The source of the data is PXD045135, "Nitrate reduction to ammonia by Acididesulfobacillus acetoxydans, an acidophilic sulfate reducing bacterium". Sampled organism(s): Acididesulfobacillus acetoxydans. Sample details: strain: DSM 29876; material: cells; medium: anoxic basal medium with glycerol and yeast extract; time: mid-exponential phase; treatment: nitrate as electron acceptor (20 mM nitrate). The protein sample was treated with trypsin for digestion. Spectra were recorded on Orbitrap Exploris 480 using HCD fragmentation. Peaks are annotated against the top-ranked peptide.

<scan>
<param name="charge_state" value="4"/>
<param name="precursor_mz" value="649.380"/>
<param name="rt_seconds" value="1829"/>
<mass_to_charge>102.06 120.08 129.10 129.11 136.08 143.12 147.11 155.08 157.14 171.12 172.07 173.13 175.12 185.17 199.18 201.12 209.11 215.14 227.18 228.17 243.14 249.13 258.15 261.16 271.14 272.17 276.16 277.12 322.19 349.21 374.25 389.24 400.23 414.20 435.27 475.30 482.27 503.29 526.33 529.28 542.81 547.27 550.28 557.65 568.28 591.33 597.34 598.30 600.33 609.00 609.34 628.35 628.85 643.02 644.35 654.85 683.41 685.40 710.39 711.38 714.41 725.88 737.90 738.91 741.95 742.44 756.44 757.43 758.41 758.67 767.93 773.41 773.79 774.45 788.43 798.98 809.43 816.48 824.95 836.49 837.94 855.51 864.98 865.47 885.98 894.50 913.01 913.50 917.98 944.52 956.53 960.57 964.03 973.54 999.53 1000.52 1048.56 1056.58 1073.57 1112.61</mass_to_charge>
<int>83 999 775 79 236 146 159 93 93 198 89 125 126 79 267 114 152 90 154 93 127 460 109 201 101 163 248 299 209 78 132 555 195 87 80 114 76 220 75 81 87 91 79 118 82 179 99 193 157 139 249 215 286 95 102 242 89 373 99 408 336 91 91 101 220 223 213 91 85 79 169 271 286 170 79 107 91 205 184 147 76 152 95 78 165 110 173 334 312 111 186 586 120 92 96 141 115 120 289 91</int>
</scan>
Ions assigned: 120.08 = immonium F; 960.57 = y18^2; 249.13 = a2; 685.40 = y12^2; 277.12 = b2; 628.85 = y11^2; 741.95 = y13^2; 628.35 = y5; 756.44 = y6; 816.48 = y23^3; 400.23 = y3; 855.51 = y7; 175.12 = y1; 271.14 = int GNV; 999.53 = b10; 1112.61 = b11; 683.41 = y19^3; 102.06 = immonium E; 529.28 = y4; 129.11 = immonium R
Candidates, best first:
#1 FEGNVKPGGLLLLNSSLVKVEPQR	99%
Formula: C117H196N32O34 | Monoisotopic mass: 2593.4592 Da | Explained intensity: 28% | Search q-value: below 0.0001 | Protein: 2-oxoglutarate oxidoreductase (DEACI_2536, A0A8S0XC69) | Position in protein: 81-104 | Taxon: Acididesulfobacillus acetoxydans | Observed mass: 2593.491 Da